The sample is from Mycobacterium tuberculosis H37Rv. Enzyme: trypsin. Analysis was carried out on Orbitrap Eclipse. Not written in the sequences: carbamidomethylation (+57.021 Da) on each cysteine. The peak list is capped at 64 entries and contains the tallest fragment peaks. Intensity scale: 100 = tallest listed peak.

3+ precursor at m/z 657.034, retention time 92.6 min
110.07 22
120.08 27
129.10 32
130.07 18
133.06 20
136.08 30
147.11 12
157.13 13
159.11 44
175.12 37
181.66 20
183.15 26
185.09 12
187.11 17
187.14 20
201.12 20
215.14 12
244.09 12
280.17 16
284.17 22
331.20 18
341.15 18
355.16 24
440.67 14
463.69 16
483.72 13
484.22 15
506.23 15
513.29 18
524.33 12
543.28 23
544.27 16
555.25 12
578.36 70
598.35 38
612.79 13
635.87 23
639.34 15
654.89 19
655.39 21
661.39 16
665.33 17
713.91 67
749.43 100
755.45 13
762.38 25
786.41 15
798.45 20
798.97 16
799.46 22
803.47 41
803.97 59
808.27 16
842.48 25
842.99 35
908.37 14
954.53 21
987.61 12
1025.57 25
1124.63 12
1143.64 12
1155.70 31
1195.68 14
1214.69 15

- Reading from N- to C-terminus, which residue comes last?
  Lysine, written K.

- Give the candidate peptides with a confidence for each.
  {"GDISVAGVDPAHLQLVLHK": 0.99}

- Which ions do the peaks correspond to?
  imm H	110.07
y1-H2O	129.10
y1	147.11
y2	284.17
b4-H2O	355.16
b6	543.28
y10²⁺	578.36
y11²⁺	635.87
y13²⁺	713.91
y14²⁺	749.43
y15²⁺	798.97
y15²⁺ iso1	799.46
y16²⁺	842.48
y16²⁺ iso1	842.99
y8	987.61
y10	1155.70

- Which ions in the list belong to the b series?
  b6.